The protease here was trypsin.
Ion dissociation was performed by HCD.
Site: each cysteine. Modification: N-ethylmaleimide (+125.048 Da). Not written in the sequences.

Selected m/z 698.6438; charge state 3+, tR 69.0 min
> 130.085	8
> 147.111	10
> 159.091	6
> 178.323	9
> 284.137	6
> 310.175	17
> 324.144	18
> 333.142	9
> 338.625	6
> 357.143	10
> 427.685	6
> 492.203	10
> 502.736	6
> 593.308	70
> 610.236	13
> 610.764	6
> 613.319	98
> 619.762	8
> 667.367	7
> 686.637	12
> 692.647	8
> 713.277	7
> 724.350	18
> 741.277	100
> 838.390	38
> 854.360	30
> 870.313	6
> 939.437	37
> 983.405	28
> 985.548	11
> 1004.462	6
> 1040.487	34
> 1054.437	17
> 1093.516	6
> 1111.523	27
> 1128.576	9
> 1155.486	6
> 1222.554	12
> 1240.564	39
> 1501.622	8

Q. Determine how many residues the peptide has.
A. 17 residues long.

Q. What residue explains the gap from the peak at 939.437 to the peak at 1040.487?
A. The residue matching the gap of 101.050 is threonine (T), residue mass 101.048.

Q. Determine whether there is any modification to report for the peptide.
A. None to report.

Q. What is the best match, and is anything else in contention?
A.
- WHGDNMIEATTNMPWYK (very strong, 98%)

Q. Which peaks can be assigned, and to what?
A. 147.111 (y(1)) | 310.175 (y(2)) | 593.308 (y(4)) | 724.350 (y(5)) | 838.390 (y(6)) | 939.437 (y(7)) | 1040.487 (y(8)) | 1111.523 (y(9)) | 1240.564 (y(10)) | 324.144 (b(2)) | 610.236 (b(5)) | 741.277 (b(6)) | 854.360 (b(7)) | 427.685 (b(7)++) | 983.405 (b(8)) | 492.203 (b(8)++) | 1054.437 (b(9)) | 1155.486 (b(10)) | 1501.622 (b(13)) | 130.085 (y(1)-NH3) | 1093.516 (y(9)-H2O) | 1222.554 (y(10)-H2O) | 619.762 (b(11)-H2O++) | 713.277 (a(6)) | 692.647 (prec-H2O+++) | 284.137 (internal PW) | 159.091 (immonium W)

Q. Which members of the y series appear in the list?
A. y1, y2, y4, y5, y6, y7, y8, y9 and y10.

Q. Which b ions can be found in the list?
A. b2, b5, b6, b7, b8, b9, b10 and b13.